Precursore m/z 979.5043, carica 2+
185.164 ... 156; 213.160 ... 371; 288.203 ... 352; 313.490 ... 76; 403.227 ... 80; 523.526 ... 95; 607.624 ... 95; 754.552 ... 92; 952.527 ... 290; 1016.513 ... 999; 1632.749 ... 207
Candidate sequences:
- IVITGTNNEPLM[+15.9949]AGQDLR 45%
- IVITGTNNEPLM[+15.9949]AGQDIR 45%
Observed mass: 1956.994 Da
Explained peaks, taking the likeliest candidate:
185.164 ... 156 (a2); 213.160 ... 371 (b2); 288.203 ... 352 (y2); 313.490 ... 76 (?); 403.227 ... 80 (y3); 523.526 ... 95 (?); 607.624 ... 95 (?); 754.552 ... 92 (?); 952.527 ... 290 (?); 1016.513 ... 999 (y9); 1632.749 ... 207 (y15)

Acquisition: Species of origin: Flavobacterium johnsoniae. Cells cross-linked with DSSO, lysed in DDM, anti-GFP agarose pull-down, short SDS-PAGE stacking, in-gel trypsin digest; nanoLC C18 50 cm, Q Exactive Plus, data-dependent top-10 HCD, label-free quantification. Sample details: strain: CJ1827 (streptomycin-resistant derivative of ATCC 17061); material: cell lysate; medium: Casitone Yeast Extract (CYE); extract: anti-GFP co-immunoprecipitation after DSSO cross-linking. The sample was digested using trypsin. Run on Q Exactive Plus. Note that fragments of known charge are reported as if singly charged.